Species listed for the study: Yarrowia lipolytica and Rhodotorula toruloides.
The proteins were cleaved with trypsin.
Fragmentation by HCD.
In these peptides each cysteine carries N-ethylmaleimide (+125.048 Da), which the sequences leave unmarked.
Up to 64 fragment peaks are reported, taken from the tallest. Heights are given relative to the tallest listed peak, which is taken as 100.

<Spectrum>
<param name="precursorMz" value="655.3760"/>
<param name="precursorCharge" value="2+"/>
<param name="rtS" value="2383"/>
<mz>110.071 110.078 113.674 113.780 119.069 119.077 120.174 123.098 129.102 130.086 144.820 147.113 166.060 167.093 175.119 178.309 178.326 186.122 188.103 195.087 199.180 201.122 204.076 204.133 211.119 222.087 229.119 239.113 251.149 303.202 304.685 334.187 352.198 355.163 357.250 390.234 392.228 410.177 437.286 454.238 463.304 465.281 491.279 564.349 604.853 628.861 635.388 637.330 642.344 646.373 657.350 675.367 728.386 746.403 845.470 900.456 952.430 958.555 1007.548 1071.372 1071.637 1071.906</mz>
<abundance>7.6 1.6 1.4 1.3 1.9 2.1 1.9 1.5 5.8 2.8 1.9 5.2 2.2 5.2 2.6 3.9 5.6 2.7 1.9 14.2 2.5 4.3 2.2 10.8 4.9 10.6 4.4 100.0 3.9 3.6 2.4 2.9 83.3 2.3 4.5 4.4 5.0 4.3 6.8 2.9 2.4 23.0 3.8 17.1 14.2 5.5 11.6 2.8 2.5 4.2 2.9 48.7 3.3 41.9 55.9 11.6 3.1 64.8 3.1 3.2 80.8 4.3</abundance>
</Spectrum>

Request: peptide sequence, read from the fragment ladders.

The neutral mass of the precursor (m/z 655.3760, 2+) is 1308.737 Da.

For the y series, read from the C-terminus and start from water plus a proton (19.018):
y1 147.113: +128.095 = K
y2 204.133: +57.020 = G
y3 303.202: +99.069 = V
y4 390.234: +87.032 = S
y5 491.279: +101.045 = T
y7 675.367: +184.088 = possibly P + S (order not shown)
y8 746.403: +71.036 = A
y9 845.470: +99.067 = V
y10 958.555: +113.085 = L/I
y11 1071.637: +113.082 = L/I
End of the y ladder to MH+: 238.11 = possibly H + T (order not shown)

b ions in order from the N-terminus, measured from a proton (1.007):
b2 239.113: +238.106 = possibly H + T (order not shown)
b3 352.198: +113.085 = L/I
b4 465.281: +113.083 = L/I
b5 564.349: +99.068 = V
b6 635.388: +71.039 = A
b? 1007.548: +372.160 = tentatively W + W
Gap between the last b ion and the whole peptide (MH+, less water): 284.19 = possibly K + R (order not shown)

Combined: <238.106>LLVA<184.088>TSVGK. These steps give only the mass of each gap. L = Leu or Ile.

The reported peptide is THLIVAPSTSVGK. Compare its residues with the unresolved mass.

TH accounts for the 238.106 gap (calc. 238.107).
PS accounts for the 184.088 gap (calc. 184.085).
Calculated mass 1308.740 Da; observed 1308.737 Da.

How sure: 99%
Interpreted peaks: 147.113 y1, 204.133 y2, 303.202 y3, 390.234 y4, 491.279 y5, 675.367 y7, 746.403 y8, 845.470 y9, 958.555 y10, 1071.637 y11, 604.853 y12 2+, 239.113 b2, 352.198 b3, 465.281 b4, 564.349 b5, 635.388 b6, 1007.548 b10, 129.102 y1-H2O, 130.086 y1-NH3, 186.122 y2-H2O, 657.350 y7-H2O, 728.386 y8-H2O, 334.187 b3-H2O, 211.119 a2, 437.286 a4, 646.373 precursor-H2O 2+, 251.149 HL internal, 463.304 HLIV internal, 110.071 immonium H